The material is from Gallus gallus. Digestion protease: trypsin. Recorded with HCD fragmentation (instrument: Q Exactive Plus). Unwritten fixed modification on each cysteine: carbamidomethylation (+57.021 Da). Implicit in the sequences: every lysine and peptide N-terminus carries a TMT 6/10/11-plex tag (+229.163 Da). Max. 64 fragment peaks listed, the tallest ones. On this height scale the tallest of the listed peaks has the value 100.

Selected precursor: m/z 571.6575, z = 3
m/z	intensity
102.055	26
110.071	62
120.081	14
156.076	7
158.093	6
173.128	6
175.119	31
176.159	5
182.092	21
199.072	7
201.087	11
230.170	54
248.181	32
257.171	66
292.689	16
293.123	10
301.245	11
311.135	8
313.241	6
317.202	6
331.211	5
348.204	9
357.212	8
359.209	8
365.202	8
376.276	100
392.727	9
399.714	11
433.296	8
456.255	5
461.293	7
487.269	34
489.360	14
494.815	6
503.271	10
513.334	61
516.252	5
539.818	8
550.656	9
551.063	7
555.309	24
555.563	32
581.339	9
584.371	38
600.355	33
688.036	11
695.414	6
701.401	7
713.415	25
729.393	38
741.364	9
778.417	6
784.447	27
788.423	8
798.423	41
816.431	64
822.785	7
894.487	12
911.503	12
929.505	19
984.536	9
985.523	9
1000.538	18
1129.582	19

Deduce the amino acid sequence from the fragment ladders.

In neutral form, the 3+ precursor at m/z 571.6575 has a mass of 1711.951 Da.

y series, read from the C-terminus, beginning at water plus a proton (19.018):
y1 376.276: +357.258 = K(+229.16)
y2 513.334: +137.058 = H
y3 584.371: +71.037 = A
y4 713.415: +129.044 = E
y5 784.447: +71.032 = A
The last y ion falls 928.51 short of MH+, which corresponds to a stretch that the mass alone does not identify

b ladder, read from the N-terminal end, beginning with a proton (1.007):
b1 359.209: +358.202 = E with the terminal +229.16
b2 487.269: +128.060 = Q
b3 600.355: +113.086 = L/I
b4 729.393: +129.038 = E
b5 816.431: +87.038 = S
b6 929.505: +113.074 = L/I
b7 1000.538: +71.033 = A
b8 1129.582: +129.044 = E
MH+ less water exceeds the last b ion by 565.37, corresponding to a stretch that the mass alone does not identify

matched_peptide = EQLESLAEAHK; calculated_mass = 1711.951 Da. The masses do not tell L from I, so that choice is not read from the ladders.

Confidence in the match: very strong, 99%
Fragment ions: y1 +K (376.276), y2 +H (513.334), y2++ (257.171), y3 +A (584.371), y3++ (292.689), y4 +E (713.415), y4++ (357.212), y5 +A (784.447), y5++ (392.727), b1 +E (359.209), b2 +Q (487.269), b3 +L (600.355), b4 +E (729.393), b5 +S (816.431), b6 +L (929.505), b7 +A (1000.538), b8 +E (1129.582), y4-H2O (695.414), y4-H2O++ (348.204), b5-H2O (798.423), b6-H2O (911.503), a4 (701.401), internal AE (201.087), imm. E (102.055), imm. H (110.071), intact tag (230.170)